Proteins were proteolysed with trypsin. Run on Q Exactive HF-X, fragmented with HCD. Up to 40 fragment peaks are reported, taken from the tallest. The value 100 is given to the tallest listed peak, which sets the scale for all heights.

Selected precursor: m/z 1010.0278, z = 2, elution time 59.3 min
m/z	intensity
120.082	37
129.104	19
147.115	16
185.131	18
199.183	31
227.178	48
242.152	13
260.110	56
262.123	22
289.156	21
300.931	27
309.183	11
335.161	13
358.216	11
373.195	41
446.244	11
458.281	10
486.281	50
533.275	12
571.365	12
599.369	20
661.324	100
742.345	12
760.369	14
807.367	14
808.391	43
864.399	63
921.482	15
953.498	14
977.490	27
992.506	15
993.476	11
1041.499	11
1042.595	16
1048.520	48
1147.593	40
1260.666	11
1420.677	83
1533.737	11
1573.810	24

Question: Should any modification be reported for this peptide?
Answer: No, nothing to report.

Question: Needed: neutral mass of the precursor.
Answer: 2018.041 Da. Working: subtract the proton mass 1.00728 from the m/z, then multiply by 2.

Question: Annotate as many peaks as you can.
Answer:
y1: 147.115
y6: 661.324
y7: 808.391
y8: 921.482
y9: 992.506
y13: 1420.677
y14: 1533.737
b2: 227.178
b3: 358.216
b4: 486.281
b5: 599.369
y1-H2O: 129.104
a2: 199.183
int. AL: 185.131
int. QL: 242.152
int. MQ: 260.110
int. IMQ: 373.195
Imm-F: 120.082

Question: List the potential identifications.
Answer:
* LIMQLPDESALFPNDTSK (99%)

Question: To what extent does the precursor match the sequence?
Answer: theoretical_mz=1010.0088; error=+18.8 ppm.

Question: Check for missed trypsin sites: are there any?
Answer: Zero.

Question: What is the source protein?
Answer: Aminoglycoside 6-adenylyltransferase (RAK27_04375, A0AAW9K2C7, Carnobacterium maltaromaticum), residues 69 to 86.